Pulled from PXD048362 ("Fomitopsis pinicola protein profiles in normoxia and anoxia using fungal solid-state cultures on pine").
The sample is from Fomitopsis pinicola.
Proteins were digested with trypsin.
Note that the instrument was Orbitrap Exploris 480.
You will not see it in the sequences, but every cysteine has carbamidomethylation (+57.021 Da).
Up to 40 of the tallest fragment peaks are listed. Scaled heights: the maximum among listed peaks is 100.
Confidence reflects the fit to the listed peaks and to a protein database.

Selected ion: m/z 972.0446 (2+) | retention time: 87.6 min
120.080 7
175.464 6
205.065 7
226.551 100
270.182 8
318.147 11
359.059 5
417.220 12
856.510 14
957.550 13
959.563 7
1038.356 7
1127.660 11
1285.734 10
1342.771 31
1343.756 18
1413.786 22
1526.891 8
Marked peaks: 205.065 is internal-GM[+15.9949]; 270.182 is b3+; 318.147 is internal-LGM[+15.9949]; 417.220 is b4+; 856.510 is y7+; 957.550 is y8+; 1127.660 is y10+; 1285.734 is y12+; 1342.771 is y13+; 1413.786 is y14+; 1526.891 is y15+
Top hit: VLGM[+15.9949]IAGGTGITPMLQVIR
Reliability: high
Precursor mass error: +0.1 ppm; Intensity explained: 50%; Bond coverage: 8 of 18; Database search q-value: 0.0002; Order not fixed by the main ion series: V1-G3, G8-T9, G10-I11, P13-R19